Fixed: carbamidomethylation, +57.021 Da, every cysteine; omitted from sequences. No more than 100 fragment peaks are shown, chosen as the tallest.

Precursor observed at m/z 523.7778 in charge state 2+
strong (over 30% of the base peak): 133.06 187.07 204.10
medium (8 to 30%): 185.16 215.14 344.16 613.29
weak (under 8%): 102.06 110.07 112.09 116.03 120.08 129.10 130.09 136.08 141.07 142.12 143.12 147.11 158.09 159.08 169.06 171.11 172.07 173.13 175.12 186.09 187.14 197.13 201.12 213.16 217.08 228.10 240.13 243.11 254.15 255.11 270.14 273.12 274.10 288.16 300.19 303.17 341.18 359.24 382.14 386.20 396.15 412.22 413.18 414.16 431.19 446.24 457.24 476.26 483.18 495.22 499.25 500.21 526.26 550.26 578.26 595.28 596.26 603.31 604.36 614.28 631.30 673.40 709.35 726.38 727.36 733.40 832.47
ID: ITGNASSIVAN - high
Molecular formula: C43H75N13O17
Theoretical neutral mass: 1045.5404 Da
Error: +0.6 ppm
Matched intensity: 73%
Backbone bonds with an ion: 7 of 10
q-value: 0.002
Precursor neutral mass: 1045.541 Da
Termini: one end was not made by the enzyme
Residues whose order the peaks leave open: I1-T2, G3-N4
Peak identities: y1 133.06 | y2 204.10 | y3 303.17 | b2 215.14 | b4 386.20 | b5 457.24 | b7 631.30 | y1-NH3 116.03 | y2-H2O 186.09 | y2-NH3 187.07 | b2-H2O 197.13 | b3-H2O 254.15 | b6-H2O 526.26 | b7-H2O 613.29 | b7-NH3 614.28 | b8-H2O 726.38 | b8-NH3 727.36 | a2 187.14 | a7 603.31 | internal TG-H2O 141.07 | internal VA-CO 143.12 | internal TG 159.08 | internal VA 171.11 | internal GN 172.07 | internal SI-CO 173.13 | internal IV-CO 185.16 | internal SI 201.12 | internal IV 213.16 | internal GNA 243.11 | internal TGN-H2O 255.11 | internal SSI-H2O 270.14 | internal TGN 273.12 | internal SSI 288.16 | internal SIV 300.19 | internal TGNA 344.16

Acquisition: Sample source (organism): Synechococcus elongatus PCC 7942 = FACHB-805. The protease used was trypsin. MS instrument: Q Exactive.